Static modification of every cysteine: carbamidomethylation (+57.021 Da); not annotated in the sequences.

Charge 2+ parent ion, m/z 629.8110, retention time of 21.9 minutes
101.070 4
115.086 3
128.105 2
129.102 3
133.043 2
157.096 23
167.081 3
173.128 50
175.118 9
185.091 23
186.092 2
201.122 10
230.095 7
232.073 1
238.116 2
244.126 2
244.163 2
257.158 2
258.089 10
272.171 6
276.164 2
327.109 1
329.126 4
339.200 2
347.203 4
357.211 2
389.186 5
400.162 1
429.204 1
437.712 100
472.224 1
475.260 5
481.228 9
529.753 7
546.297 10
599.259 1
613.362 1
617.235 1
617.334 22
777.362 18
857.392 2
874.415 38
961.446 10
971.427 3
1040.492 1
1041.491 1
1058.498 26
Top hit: TVPSPCAAQATR
Confidence in the match: 0.99
Formula: C51H87N17O18S
Monoisotopic mass: 1257.6136 Da
Precursor error: -4.9 ppm
Matched intensity: 92%
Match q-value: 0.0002
From protein: Uncharacterized protein (NITMOv2_0519, A0A0K2G7Q4)
Position in protein: 97-108
Taxon: Nitrospira moscoviensis
Fragment annotation:
101.070	Q immonium
133.043	C(cam) immonium
157.096	int PS-CO
167.081	int PS-H2O
173.128	a2
175.118	y1
185.091	int PS
201.122	b2
230.095	int PC-CO
232.073	int CA
258.089	int PC
276.164	y2
329.126	int PCA
347.203	y3
389.186	y7 2+
400.162	int PCAA
437.712	y8 2+
472.224	y9-H2O 2+
475.260	y4
481.228	y9 2+
529.753	y10 2+
546.297	y5
599.259	int PCAAQA
617.334	y6
777.362	y7
857.392	y8-NH3
874.415	y8
961.446	y9
1040.492	y10-H2O
1058.498	y10

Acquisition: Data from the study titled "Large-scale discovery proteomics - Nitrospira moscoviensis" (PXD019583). The biological material was derived from Nitrospira moscoviensis. Conditions of this sample: run type: fraction series; strain: M-1; genome: NZ_CP011801.1; material: cells; medium: NOB mineral salts medium with nitrite; setting: membrane bioreactor, steady state; extract: soluble protein fraction, high pH reversed-phase fractionated; fraction: high pH fraction 3. Peptides were produced with trypsin as the protease. Instrument = Q Exactive.